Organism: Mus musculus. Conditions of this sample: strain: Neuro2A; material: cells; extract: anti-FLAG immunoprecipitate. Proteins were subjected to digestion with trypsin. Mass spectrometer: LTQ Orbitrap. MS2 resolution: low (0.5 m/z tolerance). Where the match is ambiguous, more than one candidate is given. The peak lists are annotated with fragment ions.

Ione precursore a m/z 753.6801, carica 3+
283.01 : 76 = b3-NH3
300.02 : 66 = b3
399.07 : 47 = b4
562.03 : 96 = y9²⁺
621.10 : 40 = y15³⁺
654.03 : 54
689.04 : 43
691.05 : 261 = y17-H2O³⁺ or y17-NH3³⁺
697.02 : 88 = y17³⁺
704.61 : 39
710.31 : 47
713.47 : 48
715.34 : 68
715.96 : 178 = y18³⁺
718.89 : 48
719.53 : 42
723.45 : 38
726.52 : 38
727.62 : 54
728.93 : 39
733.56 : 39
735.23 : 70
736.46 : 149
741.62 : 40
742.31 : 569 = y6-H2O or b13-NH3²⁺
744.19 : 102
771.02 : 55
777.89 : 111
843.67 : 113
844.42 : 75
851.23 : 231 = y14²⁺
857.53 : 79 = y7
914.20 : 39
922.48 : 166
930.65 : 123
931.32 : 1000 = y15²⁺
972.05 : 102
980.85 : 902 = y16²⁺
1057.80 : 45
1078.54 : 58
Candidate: NGQVC[+57.0215]FSTQDHKPC[+71.0371]NPVEK, less likely, 35%; else something unlisted, more likely than not, 65%
Measured neutral mass: 2258.018 Da